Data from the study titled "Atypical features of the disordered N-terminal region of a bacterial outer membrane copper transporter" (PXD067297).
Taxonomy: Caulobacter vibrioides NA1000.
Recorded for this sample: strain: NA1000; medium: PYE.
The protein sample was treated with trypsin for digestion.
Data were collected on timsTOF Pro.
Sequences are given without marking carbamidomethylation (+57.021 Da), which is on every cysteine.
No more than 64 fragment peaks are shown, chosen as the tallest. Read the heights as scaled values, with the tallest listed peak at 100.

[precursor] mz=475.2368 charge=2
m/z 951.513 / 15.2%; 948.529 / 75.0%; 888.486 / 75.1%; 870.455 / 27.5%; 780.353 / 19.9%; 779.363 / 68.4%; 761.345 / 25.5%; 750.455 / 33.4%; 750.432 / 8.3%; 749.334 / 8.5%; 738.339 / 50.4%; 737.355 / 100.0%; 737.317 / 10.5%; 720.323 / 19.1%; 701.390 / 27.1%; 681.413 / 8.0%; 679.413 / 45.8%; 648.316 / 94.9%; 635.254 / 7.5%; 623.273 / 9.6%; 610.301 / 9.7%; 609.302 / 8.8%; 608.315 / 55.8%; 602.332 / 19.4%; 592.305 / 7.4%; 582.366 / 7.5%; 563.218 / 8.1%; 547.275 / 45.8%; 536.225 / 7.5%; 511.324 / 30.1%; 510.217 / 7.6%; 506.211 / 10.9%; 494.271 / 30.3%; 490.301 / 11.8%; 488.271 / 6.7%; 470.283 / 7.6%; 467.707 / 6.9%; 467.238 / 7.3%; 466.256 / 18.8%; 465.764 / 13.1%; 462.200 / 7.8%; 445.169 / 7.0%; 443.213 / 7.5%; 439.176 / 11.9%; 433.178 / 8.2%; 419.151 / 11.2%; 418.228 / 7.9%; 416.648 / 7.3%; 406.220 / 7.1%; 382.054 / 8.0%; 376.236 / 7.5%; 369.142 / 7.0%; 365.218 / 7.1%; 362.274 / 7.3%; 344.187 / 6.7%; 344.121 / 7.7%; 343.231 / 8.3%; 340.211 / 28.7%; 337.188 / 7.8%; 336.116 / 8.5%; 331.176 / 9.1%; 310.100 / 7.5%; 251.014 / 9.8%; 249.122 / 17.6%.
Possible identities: {"GIMTEAEAK": "secure, 99%"}
Modified residues: none
Molecular formula: C39H68N10O15S
Calculated mass: 948.4586 Da
Precursor mass error: +0.4 ppm
Intensity explained: 19%
Cleavages seen: 4 of 8
Protein: TldD/PmbA family protein (CCNA_02915, A0A0H3CB00)
Location: 2-10
Order not fixed by the main ion series: G1-I2, A6-K9
Peak identities: 418.23: y4 | 547.28: y5 | 648.32: y6 | 761.35: y7-H2O | 779.36: y7